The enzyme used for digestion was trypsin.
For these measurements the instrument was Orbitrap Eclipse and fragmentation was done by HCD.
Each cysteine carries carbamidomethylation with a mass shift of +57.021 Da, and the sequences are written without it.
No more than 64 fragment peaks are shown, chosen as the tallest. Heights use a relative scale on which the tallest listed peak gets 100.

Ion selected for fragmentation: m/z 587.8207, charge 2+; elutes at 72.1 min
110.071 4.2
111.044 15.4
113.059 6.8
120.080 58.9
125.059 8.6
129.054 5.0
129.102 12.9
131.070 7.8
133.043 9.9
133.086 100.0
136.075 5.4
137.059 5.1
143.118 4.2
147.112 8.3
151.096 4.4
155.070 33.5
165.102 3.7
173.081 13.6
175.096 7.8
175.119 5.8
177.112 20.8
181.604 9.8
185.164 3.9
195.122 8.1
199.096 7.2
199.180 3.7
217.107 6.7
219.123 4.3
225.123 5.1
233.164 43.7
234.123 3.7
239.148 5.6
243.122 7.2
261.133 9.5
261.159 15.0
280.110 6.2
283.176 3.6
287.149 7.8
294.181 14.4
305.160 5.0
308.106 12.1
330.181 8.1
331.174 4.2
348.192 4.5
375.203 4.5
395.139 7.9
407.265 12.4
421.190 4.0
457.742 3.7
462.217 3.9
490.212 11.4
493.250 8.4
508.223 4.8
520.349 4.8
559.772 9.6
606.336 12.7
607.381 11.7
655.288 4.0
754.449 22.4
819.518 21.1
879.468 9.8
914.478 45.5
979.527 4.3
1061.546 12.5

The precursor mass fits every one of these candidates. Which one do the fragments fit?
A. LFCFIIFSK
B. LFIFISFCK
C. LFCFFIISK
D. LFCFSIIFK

D, sequence LFCFSIIFK. The number of matched b and y ions is 8 for A, 5 for B, 8 for C and 12 for D.

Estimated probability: 99%
Peak identities:
Imm-F 120.080
y1-H2O 129.102
Imm-C(cam) 133.043
y1 147.112
a2 233.164
b2 261.159
y2 294.181
internal-FSI-H2O 330.181
internal-FSI 348.192
internal-CFS 395.139
y3 407.265
b3 421.190
y7++ 457.742
internal-CFSI 508.223
y4 520.349
y5 607.381
b5 655.288
y6 754.449
y7 914.478
y8 1061.546